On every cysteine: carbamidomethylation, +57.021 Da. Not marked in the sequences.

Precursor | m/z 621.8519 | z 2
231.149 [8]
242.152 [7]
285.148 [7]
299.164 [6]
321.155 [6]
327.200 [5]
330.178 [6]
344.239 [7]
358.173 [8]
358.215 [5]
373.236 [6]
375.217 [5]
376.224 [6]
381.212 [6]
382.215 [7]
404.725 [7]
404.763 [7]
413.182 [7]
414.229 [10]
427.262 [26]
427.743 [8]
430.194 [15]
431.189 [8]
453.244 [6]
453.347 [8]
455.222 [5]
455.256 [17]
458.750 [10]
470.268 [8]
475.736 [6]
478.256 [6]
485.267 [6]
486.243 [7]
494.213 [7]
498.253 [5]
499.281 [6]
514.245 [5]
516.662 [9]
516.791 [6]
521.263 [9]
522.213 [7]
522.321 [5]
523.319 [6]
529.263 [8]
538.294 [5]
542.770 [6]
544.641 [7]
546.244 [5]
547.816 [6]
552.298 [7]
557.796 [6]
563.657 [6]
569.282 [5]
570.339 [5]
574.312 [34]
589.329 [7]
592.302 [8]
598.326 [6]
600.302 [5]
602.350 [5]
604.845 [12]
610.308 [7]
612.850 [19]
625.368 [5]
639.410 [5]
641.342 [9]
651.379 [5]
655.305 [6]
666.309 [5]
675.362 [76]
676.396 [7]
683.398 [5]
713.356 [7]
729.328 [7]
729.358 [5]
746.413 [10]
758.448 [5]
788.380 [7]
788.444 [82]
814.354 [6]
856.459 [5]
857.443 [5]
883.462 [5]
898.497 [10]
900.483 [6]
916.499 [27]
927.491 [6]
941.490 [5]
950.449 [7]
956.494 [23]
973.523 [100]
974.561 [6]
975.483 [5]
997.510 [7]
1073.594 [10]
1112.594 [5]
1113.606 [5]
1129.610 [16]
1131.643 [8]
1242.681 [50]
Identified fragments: b4 = 327.200, y3 = 375.217, QLTA internal = 414.229, a5 = 427.262, b5 = 455.256, y8(2+) = 458.750, y9-H2O(2+) = 478.256, y4-H2O = 485.267, y4-NH3 = 486.243, y5 = 574.312, precursor-H2O(2+) = 612.850, b7-H2O = 651.379, y6 = 675.362, y7 = 788.444, y8-H2O = 898.497, y8 = 916.499, y9-NH3 = 956.494, y9 = 973.523, b10 = 997.510, y11-NH3 = 1112.594, y11-NH3 iso1 = 1113.606, y11 = 1129.610
Assignment: LGVGQLTAQEVK (99%)
PTMs: none | Chemical formula: C54H95N15O18 | Calculated mass: 1241.6980 Da | Matched intensity: 47% | Bond coverage: 8 of 11 | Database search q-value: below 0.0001 | Source protein: LETM1 domain-containing protein 1 (LETMD1, A3KN46) | Species: Bos taurus | Precursor neutral mass: 1241.689 Da

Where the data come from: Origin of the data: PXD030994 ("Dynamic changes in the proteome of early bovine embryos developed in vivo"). Origin (species): Bos taurus. The sample: strain: Holstein (donor dams); material: pooled embryos; setting: developed in vivo; time: 8-12 cell stage. Digestion was done with trypsin. Instrument used: timsTOF Pro.